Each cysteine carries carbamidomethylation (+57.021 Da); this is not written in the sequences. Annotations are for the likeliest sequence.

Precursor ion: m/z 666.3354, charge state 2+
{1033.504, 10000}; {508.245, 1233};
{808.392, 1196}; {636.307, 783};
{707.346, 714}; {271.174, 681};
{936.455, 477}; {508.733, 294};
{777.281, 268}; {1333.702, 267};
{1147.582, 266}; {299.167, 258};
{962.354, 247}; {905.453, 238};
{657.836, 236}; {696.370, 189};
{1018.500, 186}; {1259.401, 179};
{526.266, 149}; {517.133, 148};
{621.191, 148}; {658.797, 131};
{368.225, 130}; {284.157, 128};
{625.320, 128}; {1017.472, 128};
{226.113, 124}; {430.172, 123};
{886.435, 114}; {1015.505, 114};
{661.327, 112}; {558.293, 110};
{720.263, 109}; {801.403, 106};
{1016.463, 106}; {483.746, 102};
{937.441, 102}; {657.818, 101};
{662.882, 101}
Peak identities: 271.17 is a(4); 299.17 is b(4); 508.25 is y(4); 508.73 is y(9)-NH3^2; 625.32 is b(7); 636.31 is y(5); 657.82 is precursor-NH3^2; 696.37 is b(8); 707.35 is y(6); 808.39 is y(7); 936.46 is y(8); 1015.51 is y(9)-H2O; 1016.46 is y(9)-NH3; 1017.47 is y(9)-NH3 isotope; 1033.50 is y(9)
Hits:
  AGGLPQTAQGFRE [0.99]
Mass error: -5.0 ppm | Intensity explained: 81% | Backbone bonds with an ion: 6 of 12 | Source protein: Carbamoyl phosphate synthase large chain (carB, Q9A4D6) | Protein positions: 481-493 | Taxon: Caulobacter vibrioides | Observed mass: 1330.656 Da | Cleavage: one end was not made by the enzyme | Residues the ladder does not order: A1-L4, G10-E13

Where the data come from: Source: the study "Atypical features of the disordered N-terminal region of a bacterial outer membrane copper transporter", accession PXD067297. The sample analysed here came from Caulobacter vibrioides NA1000. Enzyme: trypsin. What were the spectra measured on? timsTOF Pro.